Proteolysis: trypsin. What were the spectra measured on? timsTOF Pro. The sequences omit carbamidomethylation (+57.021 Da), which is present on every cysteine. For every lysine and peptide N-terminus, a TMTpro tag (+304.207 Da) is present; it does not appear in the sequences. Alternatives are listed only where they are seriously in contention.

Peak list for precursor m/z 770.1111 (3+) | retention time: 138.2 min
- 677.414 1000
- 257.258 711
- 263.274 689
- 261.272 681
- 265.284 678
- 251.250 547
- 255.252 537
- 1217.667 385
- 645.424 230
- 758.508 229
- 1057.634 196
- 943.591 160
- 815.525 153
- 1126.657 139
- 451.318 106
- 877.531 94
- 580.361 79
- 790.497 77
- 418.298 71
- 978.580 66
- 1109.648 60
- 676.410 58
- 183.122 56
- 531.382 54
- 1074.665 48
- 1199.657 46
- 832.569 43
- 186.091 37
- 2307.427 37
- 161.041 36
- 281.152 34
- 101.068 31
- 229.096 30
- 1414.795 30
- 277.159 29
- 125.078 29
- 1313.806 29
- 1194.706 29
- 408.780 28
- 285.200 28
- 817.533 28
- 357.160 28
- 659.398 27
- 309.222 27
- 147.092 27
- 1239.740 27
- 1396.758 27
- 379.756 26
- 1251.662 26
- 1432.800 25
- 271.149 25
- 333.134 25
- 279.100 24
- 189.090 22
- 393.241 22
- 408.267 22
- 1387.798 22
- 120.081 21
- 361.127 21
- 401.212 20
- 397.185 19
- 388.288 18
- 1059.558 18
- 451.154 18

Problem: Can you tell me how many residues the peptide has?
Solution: Length: 15 residues.

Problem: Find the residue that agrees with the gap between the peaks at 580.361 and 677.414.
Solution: The spacing of 97.053 matches proline (P), whose residue mass is 97.053.

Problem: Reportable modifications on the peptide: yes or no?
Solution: No, nothing to report.

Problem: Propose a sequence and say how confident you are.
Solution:
  ILNLGQNCITSLPEK | 99%

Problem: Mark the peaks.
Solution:
- 418.30: b1
- 451.32: y1
- 531.38: b2
- 580.36: y2
- 645.42: b3
- 659.40: y3-H2O
- 677.41: y3
- 758.51: b4
- 790.50: y4
- 815.53: b5
- 877.53: y5
- 943.59: b6
- 978.58: y6
- 1057.63: b7
- 1199.66: b8-H2O
- 1217.67: b8

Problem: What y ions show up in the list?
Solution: y1, y2, y3, y4, y5 and y6.

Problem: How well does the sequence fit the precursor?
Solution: That is an error of -0.1 ppm, since the calculated m/z is 770.1112.

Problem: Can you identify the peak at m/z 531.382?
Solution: Peak m/z 531.382 -> b2: the first 2 residues (IL), charge 1+.